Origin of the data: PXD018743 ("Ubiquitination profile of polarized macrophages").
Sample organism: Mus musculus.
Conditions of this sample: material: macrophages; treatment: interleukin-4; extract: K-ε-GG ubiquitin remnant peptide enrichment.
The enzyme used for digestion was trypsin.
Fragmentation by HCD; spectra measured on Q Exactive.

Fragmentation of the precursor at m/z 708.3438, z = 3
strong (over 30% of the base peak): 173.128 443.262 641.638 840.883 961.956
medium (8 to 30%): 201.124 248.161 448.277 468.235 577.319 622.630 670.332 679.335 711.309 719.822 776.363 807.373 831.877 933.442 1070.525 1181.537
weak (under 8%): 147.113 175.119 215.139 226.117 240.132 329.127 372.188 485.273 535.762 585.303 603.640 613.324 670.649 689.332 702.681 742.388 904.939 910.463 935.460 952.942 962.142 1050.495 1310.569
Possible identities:
1. SLK(+114.04)ELQEMDKDDESLTK | almost certain
PTMs: a diglycine remnant of ubiquitin on K3
Theoretical neutral mass: 2122.0100 Da
Mass error: -0.2 ppm
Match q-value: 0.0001
Taxon: Mus musculus
Neutral mass: 2122.010 Da
Marked peaks: 147.113: y1, 173.128: a2, 201.124: b2, 215.139: internal-LT, 248.161: y2, 372.188: internal-K(+114.04)E, 443.262: b3, 448.277: y4, 468.235: y8^2, 485.273: internal-LK(+114.04)E, 577.319: y5, 641.638: y15^3, 679.335: y16^3, 711.309: y12-17^2, 719.822: y12^2, 776.363: y13^2, 807.373: y7, 831.877: y14-18^2, 840.883: y14^2, 935.460: y8, 952.942: y15-18^2, 961.956: y15^2, 1050.495: y9, 1181.537: y10, 1310.569: y11